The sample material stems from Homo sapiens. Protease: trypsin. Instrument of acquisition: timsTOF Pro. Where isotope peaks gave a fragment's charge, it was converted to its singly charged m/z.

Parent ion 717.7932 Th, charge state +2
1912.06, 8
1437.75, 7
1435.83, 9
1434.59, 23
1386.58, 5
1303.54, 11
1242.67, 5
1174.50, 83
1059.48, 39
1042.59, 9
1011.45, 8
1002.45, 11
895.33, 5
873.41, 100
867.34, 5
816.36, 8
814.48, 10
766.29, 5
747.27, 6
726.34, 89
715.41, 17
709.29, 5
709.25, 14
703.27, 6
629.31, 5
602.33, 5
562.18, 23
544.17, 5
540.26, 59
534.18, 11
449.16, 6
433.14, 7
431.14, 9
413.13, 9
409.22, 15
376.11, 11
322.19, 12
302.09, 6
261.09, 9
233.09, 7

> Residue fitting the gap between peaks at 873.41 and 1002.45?
The gap comes to 129.04. The residue that fits is glutamate (E), residue mass 129.04.

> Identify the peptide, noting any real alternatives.
MEDGEFWMSFR
Conf.: near certain, 99%
Other candidates: -

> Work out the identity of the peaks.
- 233.09: a2
- 261.09: b2
- 322.19: y2
- 376.11: b3
- 409.22: y3
- 431.14: int(EDGE)
- 433.14: b4
- 449.16: int(DGEF)
- 534.18: a5
- 540.26: y4
- 544.17: b5-H2O
- 562.18: b5
- 709.25: b6
- 709.29: prec-NH3^2
- 726.34: y5
- 873.41: y6
- 895.33: b7
- 1002.45: y7
- 1059.48: y8
- 1174.50: y9
- 1303.54: y10
- 1434.59: prec

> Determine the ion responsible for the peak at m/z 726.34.
At m/z 726.34 the ion is y5, which denotes the last 5 residues (WMSFR), charge 1+.